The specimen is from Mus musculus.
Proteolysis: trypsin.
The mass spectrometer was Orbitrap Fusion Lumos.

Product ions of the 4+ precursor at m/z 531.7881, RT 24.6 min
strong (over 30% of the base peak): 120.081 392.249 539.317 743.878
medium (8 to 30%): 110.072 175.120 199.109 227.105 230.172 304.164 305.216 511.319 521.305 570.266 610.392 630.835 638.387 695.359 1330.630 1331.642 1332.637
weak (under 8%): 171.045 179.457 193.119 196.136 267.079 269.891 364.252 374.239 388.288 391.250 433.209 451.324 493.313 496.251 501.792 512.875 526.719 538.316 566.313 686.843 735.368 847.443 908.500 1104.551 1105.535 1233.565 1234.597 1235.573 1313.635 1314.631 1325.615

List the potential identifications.
[+304.2071]-SFVPEEEK[+304.2071]HEER, probability 99%

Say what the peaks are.
110.072 immonium H, 120.081 immonium F, 175.120 y1, 199.109 int. PE-CO, 227.105 int. PE, 304.164 y2, 305.216 intact tag, 364.252 a1, 392.249 b1, 433.209 y3, 496.251 y9³⁺, 501.792 y5²⁺, 511.319 a2, 521.305 b2-H2O, 539.317 b2, 566.313 y6²⁺, 570.266 y4, 610.392 a3, 630.835 y7²⁺, 638.387 b3, 686.843 y8-NH3²⁺, 695.359 y8²⁺, 735.368 y9-NH3²⁺, 743.878 y9²⁺, 1104.551 b7-H2O

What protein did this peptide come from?
PHD finger protein 14 (Phf14, Q9D4H9), residues 828 to 839.